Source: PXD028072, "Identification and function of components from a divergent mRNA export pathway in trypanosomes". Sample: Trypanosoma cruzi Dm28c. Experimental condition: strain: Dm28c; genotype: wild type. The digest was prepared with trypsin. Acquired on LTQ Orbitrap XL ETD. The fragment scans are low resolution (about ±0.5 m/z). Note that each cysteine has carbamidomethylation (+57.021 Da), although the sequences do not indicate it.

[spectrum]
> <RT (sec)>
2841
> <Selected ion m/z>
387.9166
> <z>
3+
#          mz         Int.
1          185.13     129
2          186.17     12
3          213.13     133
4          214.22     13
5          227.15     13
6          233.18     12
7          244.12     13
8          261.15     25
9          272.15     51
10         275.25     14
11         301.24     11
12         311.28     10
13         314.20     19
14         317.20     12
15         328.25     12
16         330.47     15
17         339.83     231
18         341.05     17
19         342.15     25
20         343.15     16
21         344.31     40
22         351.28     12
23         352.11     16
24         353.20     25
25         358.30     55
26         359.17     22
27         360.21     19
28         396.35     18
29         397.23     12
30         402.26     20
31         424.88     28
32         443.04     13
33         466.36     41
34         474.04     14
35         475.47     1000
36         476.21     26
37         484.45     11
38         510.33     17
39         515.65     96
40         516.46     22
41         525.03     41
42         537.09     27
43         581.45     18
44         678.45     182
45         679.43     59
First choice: LVTGIPAIHIK
Conf.: confident, 99%
Modified residues: none | Precursor mass error: -0.1 ppm | Backbone bonds with an ion: 4 of 10 | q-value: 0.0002 | Measured neutral mass: 1160.728 Da
Fragment matches:
678.45: y6
339.83: y6(2+)
424.88: y8(2+)
475.47: y9(2+)
525.03: y10(2+)
213.13: b2
353.20: b4-H2O
185.13: a2
679.43: y6 M+1